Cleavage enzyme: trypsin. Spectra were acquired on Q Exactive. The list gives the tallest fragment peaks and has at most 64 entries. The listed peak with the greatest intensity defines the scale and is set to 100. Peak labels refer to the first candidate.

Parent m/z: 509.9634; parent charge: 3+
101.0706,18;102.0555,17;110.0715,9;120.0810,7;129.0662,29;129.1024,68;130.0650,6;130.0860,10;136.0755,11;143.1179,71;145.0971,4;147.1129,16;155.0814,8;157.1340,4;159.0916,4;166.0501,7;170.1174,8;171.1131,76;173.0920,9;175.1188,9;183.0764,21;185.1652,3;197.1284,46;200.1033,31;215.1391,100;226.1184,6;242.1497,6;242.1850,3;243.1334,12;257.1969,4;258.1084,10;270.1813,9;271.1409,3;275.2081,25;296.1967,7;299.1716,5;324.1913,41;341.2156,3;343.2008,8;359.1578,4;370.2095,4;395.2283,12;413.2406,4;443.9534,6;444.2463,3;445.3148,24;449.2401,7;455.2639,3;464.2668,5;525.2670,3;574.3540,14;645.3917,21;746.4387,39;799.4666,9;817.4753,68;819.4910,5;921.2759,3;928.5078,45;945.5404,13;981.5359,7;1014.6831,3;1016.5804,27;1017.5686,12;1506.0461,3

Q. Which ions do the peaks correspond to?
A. 101.07 Imm-Q, 102.06 a1, 129.10 y1-18, 130.09 y1-17, 143.12 int VA-28, 145.10 int AT-28, 147.11 y1, 155.08 int AT-18, 171.11 int VA, 173.09 int AT, 200.10 int AQ, 215.14 a2, 242.15 int AVA, 242.19 int IK, 243.13 b2, 257.20 y2-18, 258.11 int AEG, 270.18 int VAV, 271.14 int AQA, 275.21 y2, 299.17 int VAQ, 324.19 b3-18, 341.22 int VAVA, 359.16 int TAEG, 370.21 int AVAQ, 395.23 b4-18, 413.24 b4, 445.31 y4, 464.27 y9-18(2+), 574.35 y5, 645.39 y6, 746.44 y7, 799.47 y8-18, 817.48 y8, 928.51 y9-17, 945.54 y9, 1016.58 y10

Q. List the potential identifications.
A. {"EIVAVAQATAEGIKK": 0.99}

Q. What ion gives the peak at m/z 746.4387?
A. m/z 746.4387 = y7; the last 7 residues (TAEGIKK), charge 1+.

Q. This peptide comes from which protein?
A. Paraslipin (FUT82_15250, A0A0B7GXI6, Treponema phagedenis), residues 238 to 252.

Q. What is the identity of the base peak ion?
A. The signal at m/z 215.1391 corresponds to a2, namely the first 2 residues (EI), charge 1+, minus CO.

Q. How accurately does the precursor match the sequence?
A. Error +1.0 ppm vs. calculated m/z 509.9629.